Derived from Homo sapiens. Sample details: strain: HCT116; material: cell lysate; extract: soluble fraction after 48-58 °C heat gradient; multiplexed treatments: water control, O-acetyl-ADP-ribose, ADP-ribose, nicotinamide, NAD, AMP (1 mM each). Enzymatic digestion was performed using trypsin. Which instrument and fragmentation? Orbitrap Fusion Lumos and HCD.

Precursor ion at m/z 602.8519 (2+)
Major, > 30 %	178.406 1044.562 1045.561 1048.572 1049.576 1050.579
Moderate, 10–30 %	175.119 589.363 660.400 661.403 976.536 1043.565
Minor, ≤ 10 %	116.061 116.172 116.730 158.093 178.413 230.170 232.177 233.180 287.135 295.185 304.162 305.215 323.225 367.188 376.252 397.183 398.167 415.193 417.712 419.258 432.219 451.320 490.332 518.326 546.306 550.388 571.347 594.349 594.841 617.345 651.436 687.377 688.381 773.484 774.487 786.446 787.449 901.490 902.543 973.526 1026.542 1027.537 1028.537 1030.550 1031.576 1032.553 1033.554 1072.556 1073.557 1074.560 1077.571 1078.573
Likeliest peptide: [TMTpro]-NVAALQER
Confidence: highly likely
Modifications: a TMTpro tag on the N-terminus; Formula: C45[13C]7H90N14[15N]2O16; Precursor mass error: -0.3 ppm; Share of listed intensity explained: 14%; Bonds covered: 7 of 7; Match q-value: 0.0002; Source protein: GRIP1-associated protein 1 (GRIPAP1, Q4V328); Location: 150-157; Order not shown by the fragments: none
Identified fragments:
- y1-17, 158.093
- y1, 175.119
- y2-17, 287.135
- y2, 304.162
- tag ion, 305.215
- y3-17, 415.193
- b1, 419.258
- y3, 432.219
- a2, 490.332
- b2, 518.326
- b3-18, 571.347
- b3, 589.363
- b4, 660.400
- y6, 687.377
- b5, 773.484
- y7, 786.446